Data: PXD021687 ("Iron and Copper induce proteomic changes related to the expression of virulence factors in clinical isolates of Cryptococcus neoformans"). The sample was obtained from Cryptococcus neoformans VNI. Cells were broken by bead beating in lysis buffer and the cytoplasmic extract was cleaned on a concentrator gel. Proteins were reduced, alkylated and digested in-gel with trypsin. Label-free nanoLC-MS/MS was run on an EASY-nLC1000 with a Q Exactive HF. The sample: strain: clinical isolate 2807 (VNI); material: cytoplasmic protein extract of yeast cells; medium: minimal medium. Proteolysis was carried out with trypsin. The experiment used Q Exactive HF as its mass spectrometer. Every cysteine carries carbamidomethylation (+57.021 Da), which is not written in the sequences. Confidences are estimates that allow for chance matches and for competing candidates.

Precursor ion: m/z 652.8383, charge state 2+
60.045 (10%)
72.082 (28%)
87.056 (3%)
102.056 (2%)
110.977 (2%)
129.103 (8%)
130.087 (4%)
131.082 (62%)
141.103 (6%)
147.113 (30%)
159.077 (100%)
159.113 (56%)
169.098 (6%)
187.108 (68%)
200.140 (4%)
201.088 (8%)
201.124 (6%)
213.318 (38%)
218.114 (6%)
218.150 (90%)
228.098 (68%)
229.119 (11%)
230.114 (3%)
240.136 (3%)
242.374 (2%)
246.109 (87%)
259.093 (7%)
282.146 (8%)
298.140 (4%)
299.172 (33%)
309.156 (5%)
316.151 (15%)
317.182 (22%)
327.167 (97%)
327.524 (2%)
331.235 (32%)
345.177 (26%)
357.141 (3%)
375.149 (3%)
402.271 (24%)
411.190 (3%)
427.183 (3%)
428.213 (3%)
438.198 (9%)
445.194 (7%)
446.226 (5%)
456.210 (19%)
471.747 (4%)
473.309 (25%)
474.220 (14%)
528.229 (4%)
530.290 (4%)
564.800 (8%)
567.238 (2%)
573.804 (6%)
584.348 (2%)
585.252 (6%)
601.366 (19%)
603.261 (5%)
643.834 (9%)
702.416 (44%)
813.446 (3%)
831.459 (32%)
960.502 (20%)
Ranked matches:
  SASVEETQAAIAK	99%
PTMs: none | Molecular formula: C54H93N15O22 | Explained intensity: 89% | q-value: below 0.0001 | Source protein: aldehyde dehydrogenase (NAD(+)) (CNAG_00735, J9VME7) | Location: 108-120 | Protein's organism: Cryptococcus neoformans
Assigned peaks:
60.045 (10%) "a1"
72.082 (28%) "imm(V)"
87.056 (3%) "?"
102.056 (2%) "imm(E)"
110.977 (2%) "?"
129.103 (8%) "y1-H2O"
130.087 (4%) "y1-NH3"
131.082 (62%) "a2"
141.103 (6%) "?"
147.113 (30%) "y1"
159.077 (100%) "b2"
159.113 (56%) "internal-SV-CO"
169.098 (6%) "internal-SV-H2O"
187.108 (68%) "internal-SV"
200.140 (4%) "y2-H2O"
201.088 (8%) "?"
201.124 (6%) "y2-NH3"
213.318 (38%) "?"
218.114 (6%) "a3"
218.150 (90%) "y2"
228.098 (68%) "b3-H2O"
229.119 (11%) "internal-VE"
230.114 (3%) "internal-TQ"
240.136 (3%) "?"
242.374 (2%) "?"
246.109 (87%) "b3"
259.093 (7%) "internal-EE"
282.146 (8%) "?"
298.140 (4%) "internal-SVE-H2O"
299.172 (33%) "?"
309.156 (5%) "?"
316.151 (15%) "internal-SVE"
317.182 (22%) "a4"
327.167 (97%) "b4-H2O"
327.524 (2%) "?"
331.235 (32%) "y3"
345.177 (26%) "b4"
357.141 (3%) "?"
375.149 (3%) "?"
402.271 (24%) "y4"
411.190 (3%) "?"
427.183 (3%) "?"
428.213 (3%) "?"
438.198 (9%) "?"
445.194 (7%) "internal-SVEE"
446.226 (5%) "a5"
456.210 (19%) "b5-H2O"
471.747 (4%) "y9-H2O 2+"
473.309 (25%) "y5"
474.220 (14%) "b5"
528.229 (4%) "?"
530.290 (4%) "y10 2+"
564.800 (8%) "y11-H2O 2+"
567.238 (2%) "?"
573.804 (6%) "y11 2+"
584.348 (2%) "?"
585.252 (6%) "b6-H2O"
601.366 (19%) "y6"
603.261 (5%) "b6"
643.834 (9%) "prec-H2O 2+"
702.416 (44%) "y7"
813.446 (3%) "y8-H2O"
831.459 (32%) "y8"
960.502 (20%) "y9"